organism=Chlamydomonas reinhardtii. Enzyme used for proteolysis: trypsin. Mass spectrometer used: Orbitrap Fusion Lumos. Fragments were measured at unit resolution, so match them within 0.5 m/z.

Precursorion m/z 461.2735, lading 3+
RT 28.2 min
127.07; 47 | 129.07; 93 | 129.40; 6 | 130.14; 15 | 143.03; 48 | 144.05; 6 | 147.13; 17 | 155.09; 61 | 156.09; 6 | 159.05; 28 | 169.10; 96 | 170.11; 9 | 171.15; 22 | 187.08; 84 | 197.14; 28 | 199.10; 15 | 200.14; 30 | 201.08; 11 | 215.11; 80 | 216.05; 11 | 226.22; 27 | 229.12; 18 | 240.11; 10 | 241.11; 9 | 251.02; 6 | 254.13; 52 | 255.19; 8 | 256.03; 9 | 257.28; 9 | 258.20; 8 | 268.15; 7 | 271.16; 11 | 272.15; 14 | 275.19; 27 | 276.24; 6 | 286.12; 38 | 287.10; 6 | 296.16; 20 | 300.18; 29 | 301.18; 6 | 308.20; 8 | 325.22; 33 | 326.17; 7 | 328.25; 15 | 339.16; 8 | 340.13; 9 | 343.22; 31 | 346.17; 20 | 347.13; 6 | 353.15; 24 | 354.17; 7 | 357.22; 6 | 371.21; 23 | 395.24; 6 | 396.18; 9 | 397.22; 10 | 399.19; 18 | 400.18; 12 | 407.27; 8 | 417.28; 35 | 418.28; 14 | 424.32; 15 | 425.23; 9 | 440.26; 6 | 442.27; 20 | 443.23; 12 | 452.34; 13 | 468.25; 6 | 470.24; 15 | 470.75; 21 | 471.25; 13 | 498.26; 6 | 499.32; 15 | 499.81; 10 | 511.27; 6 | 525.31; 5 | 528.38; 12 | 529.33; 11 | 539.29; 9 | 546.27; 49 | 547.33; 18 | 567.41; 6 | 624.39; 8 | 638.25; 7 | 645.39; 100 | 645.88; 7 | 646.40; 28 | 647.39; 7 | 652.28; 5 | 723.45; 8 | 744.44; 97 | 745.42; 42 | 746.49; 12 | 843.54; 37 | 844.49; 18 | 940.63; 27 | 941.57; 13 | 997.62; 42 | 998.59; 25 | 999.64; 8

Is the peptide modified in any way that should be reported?
Negative.

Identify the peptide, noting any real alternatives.
* VDAVGPVVVEAAKK (confident)

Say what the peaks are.
129.07 = y1-H2O, 147.13 = y1, 187.08 = a2, 197.14 = b2-H2O, 215.11 = b2, 268.15 = b3-H2O, 275.19 = y2, 286.12 = b3, 328.25 = y3-H2O, 346.17 = y3, 357.22 = a4, 417.28 = y4, 418.28 = y4 13C, 442.27 = b5, 470.75 = y9++, 499.32 = y10++, 511.27 = a6, 539.29 = b6, 546.27 = y5, 547.33 = y5 13C, 638.25 = b7, 645.39 = y6, 744.44 = y7, 745.42 = y7 13C, 843.54 = y8, 844.49 = y8 13C, 940.63 = y9, 941.57 = y9 13C, 997.62 = y10, 998.59 = y10 13C

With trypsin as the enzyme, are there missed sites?
Missed cleavages: 1; C-terminal to K13.

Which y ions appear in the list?
y1, y2, y3, y4, y5, y6, y7, y8, y9 and y10.